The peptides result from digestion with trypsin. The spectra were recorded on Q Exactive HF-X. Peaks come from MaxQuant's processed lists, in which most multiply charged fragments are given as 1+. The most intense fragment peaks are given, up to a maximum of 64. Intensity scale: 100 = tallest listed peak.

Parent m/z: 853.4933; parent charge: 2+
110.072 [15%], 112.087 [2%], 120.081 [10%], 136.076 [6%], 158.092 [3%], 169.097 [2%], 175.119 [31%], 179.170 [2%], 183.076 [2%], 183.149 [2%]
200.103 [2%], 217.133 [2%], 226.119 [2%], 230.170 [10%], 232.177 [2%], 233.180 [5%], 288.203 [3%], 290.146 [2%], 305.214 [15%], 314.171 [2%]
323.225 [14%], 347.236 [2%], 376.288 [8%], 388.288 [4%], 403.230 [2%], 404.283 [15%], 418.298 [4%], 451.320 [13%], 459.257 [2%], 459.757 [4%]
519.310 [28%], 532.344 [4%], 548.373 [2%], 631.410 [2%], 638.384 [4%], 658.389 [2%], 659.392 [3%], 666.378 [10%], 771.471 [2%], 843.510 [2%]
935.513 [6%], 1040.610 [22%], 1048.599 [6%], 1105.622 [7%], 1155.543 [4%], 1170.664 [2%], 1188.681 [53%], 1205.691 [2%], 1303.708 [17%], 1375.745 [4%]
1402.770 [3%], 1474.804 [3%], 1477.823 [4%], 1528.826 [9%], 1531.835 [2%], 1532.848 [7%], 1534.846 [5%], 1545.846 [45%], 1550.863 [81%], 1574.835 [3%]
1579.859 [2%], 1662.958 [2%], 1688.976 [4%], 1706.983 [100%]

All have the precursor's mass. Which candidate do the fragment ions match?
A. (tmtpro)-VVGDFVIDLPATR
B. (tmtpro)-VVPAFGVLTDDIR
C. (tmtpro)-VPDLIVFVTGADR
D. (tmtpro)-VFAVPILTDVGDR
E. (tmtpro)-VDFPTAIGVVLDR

Answer: E
For the b and y ions, the match counts are 2 for A, 4 for B, 3 for C, 3 for D and 12 for E.

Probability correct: 0.99
Identified fragments: 112.087 -> immonium R-NH3 | 120.081 -> immonium F | 158.092 -> y1-NH3 | 175.119 -> y1 | 290.146 -> y2 | 305.214 -> tag ion | 376.288 -> a1 | 403.230 -> y3 | 404.283 -> b1 | 519.310 -> b2 | 638.384 -> a3 | 658.389 -> y6 | 666.378 -> b3 | 771.471 -> y7 | 935.513 -> b6 | 1040.610 -> y10 | 1048.599 -> b7 | 1105.622 -> b8